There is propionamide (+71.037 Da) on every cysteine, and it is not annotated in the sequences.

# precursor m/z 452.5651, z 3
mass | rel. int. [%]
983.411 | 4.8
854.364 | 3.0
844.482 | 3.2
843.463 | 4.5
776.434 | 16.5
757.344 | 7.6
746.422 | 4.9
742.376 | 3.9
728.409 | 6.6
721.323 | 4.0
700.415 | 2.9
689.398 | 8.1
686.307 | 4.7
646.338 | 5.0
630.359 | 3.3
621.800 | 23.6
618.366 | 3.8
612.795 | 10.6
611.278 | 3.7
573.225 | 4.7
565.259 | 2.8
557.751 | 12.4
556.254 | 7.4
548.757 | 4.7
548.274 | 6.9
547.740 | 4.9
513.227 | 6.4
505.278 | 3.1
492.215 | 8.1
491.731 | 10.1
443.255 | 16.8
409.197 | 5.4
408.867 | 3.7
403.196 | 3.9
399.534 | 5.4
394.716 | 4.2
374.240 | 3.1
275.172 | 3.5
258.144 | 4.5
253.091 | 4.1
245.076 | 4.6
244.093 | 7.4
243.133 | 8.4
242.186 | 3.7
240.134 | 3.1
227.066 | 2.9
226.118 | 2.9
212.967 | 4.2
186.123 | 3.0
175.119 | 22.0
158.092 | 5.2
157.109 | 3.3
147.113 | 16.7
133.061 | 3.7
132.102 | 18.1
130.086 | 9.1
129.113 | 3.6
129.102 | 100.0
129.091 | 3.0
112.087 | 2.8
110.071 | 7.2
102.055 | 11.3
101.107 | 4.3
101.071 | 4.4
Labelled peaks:
ion	m/z
y(10)++	621.800
y(1)	132.102
y(9)++	557.751
immonium E	102.055
b(10)++	612.795
y(8)-NH3++	491.731
y(2)-H2O	243.133
immonium H	110.071
b(9)++	548.274
y(4)	513.227
b(7)	843.463
immonium Q	101.071
immonium K	101.107
y(6)	742.376
b(2)	242.186
Likeliest peptide: LKDQETKHDEL (secure, 99%)
Chemical formula: C57H94N16O22
Cleavages seen: 6 of 10
Species: Bos taurus
Neutral mass: 1354.673 Da
Order not fixed by the main ion series: D3-E5, T6-K7, H8-D9
Another precursor seems to contribute: KSAIMVQK/2 at m/z 452.77, with y(1) 147.113, y(2) 275.172, y(3) 374.240, y(4) 505.278, y(5) 618.366, b(6) 630.359, y(6) 689.398, y(7) 776.434

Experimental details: The sample is from Bos taurus. Digested with trypsin. Tandem mass spectra were obtained on Q Exactive HF.